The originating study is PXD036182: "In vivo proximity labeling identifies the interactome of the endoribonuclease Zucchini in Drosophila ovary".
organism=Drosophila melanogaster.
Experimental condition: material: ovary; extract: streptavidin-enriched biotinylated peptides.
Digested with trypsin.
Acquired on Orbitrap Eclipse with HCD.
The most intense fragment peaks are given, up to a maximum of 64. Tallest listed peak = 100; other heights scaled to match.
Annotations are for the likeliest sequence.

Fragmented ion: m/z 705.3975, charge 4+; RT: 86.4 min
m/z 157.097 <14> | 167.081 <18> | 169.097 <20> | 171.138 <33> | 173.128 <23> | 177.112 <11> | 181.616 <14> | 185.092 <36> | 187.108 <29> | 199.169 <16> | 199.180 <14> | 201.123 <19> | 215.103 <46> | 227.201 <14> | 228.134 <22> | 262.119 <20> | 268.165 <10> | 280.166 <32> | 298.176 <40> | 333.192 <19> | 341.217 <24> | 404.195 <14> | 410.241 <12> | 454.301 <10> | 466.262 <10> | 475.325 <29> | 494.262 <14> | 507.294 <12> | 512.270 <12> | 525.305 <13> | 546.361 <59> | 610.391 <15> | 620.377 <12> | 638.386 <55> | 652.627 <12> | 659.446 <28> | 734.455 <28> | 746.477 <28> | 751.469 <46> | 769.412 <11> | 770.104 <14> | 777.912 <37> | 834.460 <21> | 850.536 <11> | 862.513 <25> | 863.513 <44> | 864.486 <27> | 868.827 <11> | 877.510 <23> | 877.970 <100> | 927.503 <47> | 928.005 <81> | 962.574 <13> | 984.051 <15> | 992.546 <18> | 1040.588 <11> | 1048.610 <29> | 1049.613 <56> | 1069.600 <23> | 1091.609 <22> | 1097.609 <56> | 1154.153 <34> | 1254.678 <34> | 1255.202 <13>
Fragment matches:
- 475.325: y4
- 546.361: y5
- 659.446: y6
- 746.477: y7
- 877.510: y8
- 992.546: y9
- 1091.609: y10
- 1254.678: y11
- 777.912: y14(2+)
- 834.460: y15(2+)
- 877.970: y16(2+)
- 927.503: y17(2+)
- 984.051: y18(2+)
- 1040.588: y19(2+)
- 1097.609: y21(2+)
- 1154.153: y22(2+)
- 868.827: y25(3+)
- 215.103: b2
- 512.270: b5
- 864.486: b17(2+)
- 494.262: b5-H2O
- 187.108: a2
- 157.097: int. PS-CO
- 167.081: int. PS-H2O
- 173.128: int. SI-CO
- 185.092: int. PS
- 201.123: int. SI
- 228.134: int. IGG
- 280.166: int. PSI-H2O
- 298.176: int. PSI
- 341.217: int. IIGG
- 525.305: int. PSIIGG
- 928.005: y17(2+) isotope
Leading candidate: VDPSIIGGLIVSIGDKYVDMSIATKVK, probability 99%
Modifications: none; Elemental formula: C127H216N30O39S; Theoretical neutral mass: 2817.5562 Da; Mass error: +1.7 ppm; Residues whose order the peaks leave open: V1-D2, P3-I5, G14-K16, T24-K27